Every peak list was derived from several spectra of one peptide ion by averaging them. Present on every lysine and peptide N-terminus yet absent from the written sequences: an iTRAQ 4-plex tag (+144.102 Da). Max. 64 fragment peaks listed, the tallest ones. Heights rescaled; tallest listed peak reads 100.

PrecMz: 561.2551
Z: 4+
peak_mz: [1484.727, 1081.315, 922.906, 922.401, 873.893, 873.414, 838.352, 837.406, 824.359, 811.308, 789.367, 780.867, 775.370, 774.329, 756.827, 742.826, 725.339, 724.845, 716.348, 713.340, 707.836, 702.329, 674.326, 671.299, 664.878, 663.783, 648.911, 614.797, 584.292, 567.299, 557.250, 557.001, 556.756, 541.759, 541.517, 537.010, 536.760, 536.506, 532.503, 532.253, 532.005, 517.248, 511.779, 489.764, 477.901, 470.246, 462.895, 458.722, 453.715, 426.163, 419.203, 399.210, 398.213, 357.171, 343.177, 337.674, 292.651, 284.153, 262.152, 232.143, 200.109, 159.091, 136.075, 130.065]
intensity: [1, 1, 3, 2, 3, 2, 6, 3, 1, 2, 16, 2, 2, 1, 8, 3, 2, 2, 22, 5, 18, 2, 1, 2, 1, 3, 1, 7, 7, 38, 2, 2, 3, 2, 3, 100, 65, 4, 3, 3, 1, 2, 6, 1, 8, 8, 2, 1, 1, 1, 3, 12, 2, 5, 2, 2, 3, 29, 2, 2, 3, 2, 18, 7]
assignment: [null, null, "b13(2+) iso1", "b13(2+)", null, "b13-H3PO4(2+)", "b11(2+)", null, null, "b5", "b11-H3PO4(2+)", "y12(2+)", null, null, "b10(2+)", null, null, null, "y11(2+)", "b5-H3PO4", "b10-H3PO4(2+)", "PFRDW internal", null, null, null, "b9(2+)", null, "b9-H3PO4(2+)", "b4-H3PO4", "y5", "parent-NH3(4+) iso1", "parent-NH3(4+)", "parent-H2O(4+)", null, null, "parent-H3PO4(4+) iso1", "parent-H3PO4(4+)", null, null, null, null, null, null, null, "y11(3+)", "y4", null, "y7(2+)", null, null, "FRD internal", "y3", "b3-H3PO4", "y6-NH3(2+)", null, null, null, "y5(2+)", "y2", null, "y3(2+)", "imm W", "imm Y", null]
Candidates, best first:
- S[Phospho]PSWEPFRDWYPAHSR	tentative, 55%
- SPS[Phospho]WEPFRDWYPAHSR	tentative, 45%
The site of the modification is ambiguous.
Source protein: Heat shock protein beta-1 (Hspb1, P14602) | Position in protein: 13-28 | Protein's organism: Mus musculus

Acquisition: Sample species: Mus musculus. Note that fragmentation was by HCD.